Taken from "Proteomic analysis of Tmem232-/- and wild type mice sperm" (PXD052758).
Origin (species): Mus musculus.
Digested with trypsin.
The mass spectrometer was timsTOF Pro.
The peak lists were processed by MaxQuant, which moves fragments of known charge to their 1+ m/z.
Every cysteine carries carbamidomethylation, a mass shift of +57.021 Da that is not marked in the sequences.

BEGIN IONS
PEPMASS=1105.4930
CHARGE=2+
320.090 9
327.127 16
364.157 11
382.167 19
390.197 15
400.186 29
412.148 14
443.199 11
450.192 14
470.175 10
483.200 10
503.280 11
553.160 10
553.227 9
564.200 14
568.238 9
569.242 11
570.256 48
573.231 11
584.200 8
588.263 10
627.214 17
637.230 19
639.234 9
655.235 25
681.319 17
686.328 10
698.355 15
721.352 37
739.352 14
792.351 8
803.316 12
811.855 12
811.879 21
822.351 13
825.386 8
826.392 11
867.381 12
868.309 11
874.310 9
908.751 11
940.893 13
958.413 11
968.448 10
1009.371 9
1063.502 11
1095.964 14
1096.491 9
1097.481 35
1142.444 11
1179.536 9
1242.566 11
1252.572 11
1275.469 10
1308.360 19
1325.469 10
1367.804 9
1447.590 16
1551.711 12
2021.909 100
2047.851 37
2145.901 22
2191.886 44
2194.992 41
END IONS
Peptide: STPSSQPSAN[Deamidated]GVQTEGLDYDR
How sure: 0.90
Mods: deamidation on N10
Elemental formula: C90H140N26O39
Theoretical neutral mass: 2208.9771 Da
Share of listed intensity explained: 32%
Bonds covered: 8 of 20
Protein: Protein enabled homolog (Enah, Q03173)
Matched peaks: y4 at 568.238, y5 at 681.319, y7 at 867.381, y8 at 968.448, y9 at 1096.491, y11 at 1252.572, y15 2+ at 811.879, y19 at 2021.909, b6 at 588.263, b10 at 958.413, b13 at 1242.566, b6-H2O at 570.256, b9-H2O at 825.386, b12-NH3 at 1097.481, int(PSSQ) at 400.186